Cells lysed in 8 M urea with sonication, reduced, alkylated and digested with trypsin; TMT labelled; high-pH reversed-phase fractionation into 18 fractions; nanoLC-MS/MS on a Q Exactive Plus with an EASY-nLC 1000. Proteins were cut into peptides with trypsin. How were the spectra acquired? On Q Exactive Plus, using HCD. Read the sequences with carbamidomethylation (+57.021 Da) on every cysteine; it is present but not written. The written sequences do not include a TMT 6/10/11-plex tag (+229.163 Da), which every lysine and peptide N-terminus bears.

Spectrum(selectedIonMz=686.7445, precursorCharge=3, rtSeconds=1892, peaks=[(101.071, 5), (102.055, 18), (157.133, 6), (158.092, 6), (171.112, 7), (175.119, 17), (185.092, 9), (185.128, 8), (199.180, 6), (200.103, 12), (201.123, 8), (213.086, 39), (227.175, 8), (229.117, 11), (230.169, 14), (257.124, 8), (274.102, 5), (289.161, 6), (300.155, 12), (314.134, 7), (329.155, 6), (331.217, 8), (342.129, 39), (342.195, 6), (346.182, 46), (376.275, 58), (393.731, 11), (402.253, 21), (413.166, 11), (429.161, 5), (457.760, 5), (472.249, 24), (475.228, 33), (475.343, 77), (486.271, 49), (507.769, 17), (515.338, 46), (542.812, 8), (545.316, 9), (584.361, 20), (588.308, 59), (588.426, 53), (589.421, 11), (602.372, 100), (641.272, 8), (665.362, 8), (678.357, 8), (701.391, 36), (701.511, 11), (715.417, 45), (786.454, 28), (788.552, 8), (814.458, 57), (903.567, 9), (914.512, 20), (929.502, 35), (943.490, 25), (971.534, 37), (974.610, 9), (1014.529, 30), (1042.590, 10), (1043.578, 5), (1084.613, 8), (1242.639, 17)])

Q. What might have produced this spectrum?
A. LSDGIAQGLAN(deam)SLLVK
Match probability: 98%

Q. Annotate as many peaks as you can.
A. y1 = 376.275 | y2 = 475.343 | y3 = 588.426 | y4 = 701.511 | y6 = 903.567 | y7 = 974.610 | b3 = 545.316 | b5 = 715.417 | b6 = 786.454 | b7 = 914.512 | b8 = 971.534 | b9 = 1084.613 | internal-AQG = 257.124 | internal-AN(deam)S = 274.102 | internal-LAN(deam) = 300.155 | imm Q = 101.071 | tag ion = 230.169

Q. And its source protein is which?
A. Enolase (eno, A0A3T1CIR8), residues 323 to 338.

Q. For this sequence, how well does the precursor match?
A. The calculated m/z comes out at 686.7452, for an error of -1.0 ppm.